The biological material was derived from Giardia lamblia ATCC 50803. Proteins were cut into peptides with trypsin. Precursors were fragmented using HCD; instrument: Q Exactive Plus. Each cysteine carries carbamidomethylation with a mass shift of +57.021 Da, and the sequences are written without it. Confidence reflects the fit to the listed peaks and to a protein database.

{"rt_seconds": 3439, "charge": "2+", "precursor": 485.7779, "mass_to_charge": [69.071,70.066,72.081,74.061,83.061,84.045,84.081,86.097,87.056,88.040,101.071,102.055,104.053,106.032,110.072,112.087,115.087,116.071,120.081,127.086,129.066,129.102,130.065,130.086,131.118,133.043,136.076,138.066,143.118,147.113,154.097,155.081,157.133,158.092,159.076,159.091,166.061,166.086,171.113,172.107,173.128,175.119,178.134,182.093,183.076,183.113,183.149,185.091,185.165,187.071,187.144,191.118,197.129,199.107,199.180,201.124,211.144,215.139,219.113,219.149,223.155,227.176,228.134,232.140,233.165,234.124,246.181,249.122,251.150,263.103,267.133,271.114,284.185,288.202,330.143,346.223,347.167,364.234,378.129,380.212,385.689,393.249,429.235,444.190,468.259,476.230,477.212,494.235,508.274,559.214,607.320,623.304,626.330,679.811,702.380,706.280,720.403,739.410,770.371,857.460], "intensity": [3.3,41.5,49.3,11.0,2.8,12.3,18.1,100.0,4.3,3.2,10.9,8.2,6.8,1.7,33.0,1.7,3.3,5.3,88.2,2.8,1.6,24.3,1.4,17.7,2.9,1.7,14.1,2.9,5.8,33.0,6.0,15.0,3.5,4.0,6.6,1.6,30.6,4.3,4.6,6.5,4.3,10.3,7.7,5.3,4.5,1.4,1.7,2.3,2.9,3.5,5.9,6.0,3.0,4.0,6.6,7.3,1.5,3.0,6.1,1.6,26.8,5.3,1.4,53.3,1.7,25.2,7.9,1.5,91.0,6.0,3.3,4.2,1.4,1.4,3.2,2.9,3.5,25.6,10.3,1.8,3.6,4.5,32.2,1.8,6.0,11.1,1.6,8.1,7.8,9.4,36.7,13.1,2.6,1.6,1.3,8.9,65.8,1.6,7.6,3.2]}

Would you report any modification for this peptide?
No modification to report.

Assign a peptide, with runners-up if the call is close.
LHLLFDGR [near certain]

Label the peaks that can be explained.
175.119 = y1 | 232.140 = y2 | 347.167 = y3 | 494.235 = y4 | 607.320 = y5 | 720.403 = y6 | 857.460 = y7 | 429.235 = y7(2+) | 251.150 = b2 | 364.234 = b3 | 739.410 = b6 | 158.092 = y1-17 | 330.143 = y3-17 | 476.230 = y4-18 | 477.212 = y4-17 | 346.223 = b3-18 | 223.155 = a2 | 199.180 = LL-28 internal | 227.176 = LL internal | 263.103 = FD internal | 86.097 = L/I immonium | 88.040 = D immonium | 110.072 = H immonium | 112.087 = R-17 immonium | 120.081 = F immonium

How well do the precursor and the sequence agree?
The deviation from the calculated m/z of 485.7771 is +1.7 ppm.

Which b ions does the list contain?
b2, b3 and b6.

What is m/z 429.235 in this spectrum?
The peak at m/z 429.235 belongs to y7(2+), i.e. the last 7 residues (HLLFDGR), charge 2+.